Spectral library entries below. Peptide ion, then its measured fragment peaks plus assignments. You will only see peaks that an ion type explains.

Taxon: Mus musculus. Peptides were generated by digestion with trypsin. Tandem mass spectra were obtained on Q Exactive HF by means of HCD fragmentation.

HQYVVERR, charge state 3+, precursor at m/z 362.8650
84.045[0.041] imm. E-H2O;110.072[1.000] imm. H;112.087[0.046] imm. R-NH3;136.076[0.060] imm. Y;
157.109[0.026] y1-H2O;166.114[0.210] y2++;175.120[0.242] y1;235.144[0.044] YV-CO internal;
249.098[0.074] b2-NH3;263.139[0.026] YV internal;266.125[0.072] b2;314.193[0.046] y2-NH3;
329.705[0.031] y5++;331.221[0.064] y2;411.181[0.032] b3-H2O;411.235[0.286] y6++;
429.189[0.054] b3;443.237[0.074] y3-NH3;448.228[0.041] b7-NH3++;466.259[0.128] y7-H2O++;
466.754[0.197] y7-NH3++;475.266[0.418] y7++;511.227[0.310] b4-NH3;528.258[0.054] b4;
542.309[0.110] y4-NH3;641.371[0.037] y5-NH3;658.401[0.026] y5
Estimated probability: 99%